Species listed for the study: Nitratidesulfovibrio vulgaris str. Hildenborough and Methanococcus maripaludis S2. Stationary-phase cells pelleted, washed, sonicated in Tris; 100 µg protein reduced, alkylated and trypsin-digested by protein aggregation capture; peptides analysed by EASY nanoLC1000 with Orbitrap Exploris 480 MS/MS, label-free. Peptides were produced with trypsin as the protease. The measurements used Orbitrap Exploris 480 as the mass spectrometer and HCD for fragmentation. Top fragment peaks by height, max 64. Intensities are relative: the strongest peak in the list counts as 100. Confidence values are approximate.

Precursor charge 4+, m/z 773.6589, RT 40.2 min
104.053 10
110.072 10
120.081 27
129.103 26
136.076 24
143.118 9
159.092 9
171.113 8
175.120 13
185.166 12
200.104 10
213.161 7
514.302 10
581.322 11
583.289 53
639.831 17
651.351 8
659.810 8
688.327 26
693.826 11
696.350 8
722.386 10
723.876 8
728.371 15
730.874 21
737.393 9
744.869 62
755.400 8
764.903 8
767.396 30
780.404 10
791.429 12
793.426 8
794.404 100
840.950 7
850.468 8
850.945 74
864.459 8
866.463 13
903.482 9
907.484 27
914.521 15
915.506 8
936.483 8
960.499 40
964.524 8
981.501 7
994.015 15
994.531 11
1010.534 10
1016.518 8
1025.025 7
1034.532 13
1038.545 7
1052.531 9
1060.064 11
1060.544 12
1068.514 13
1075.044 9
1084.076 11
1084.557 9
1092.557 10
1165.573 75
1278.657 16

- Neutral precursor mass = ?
  3090.606 Da, found by subtracting 1.00728 from the m/z and multiplying the difference by 4.

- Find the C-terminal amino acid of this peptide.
  Arginine, i.e. R.

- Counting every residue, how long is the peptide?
  28 amino acid residues.

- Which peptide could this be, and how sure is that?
  FVSDRHFGIGSDGLVLILPSDVADFKMR
Estimated confidence: very strong

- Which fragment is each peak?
  imm(M): 104.05
imm(H): 110.07
imm(F): 120.08
int GI-CO: 143.12
int GI: 171.11
y_1: 175.12
int LV-CO: 185.17
int LV: 213.16
y_4: 581.32
y_10(2+): 583.29
y_11(2+): 639.83
b_12(2+): 659.81
b_13(2+): 688.33
y_5: 696.35
b_14(2+): 744.87
y_6: 767.40
b_15(2+): 794.40
y_15-NH3(2+): 850.47
b_16(2+): 850.95
y_7: 866.46
b_17(2+): 907.48
y_8: 981.50
y_9: 1068.51
y_10: 1165.57
y_11: 1278.66

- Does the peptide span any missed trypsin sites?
  2, on the C-terminal side of R5 and K26.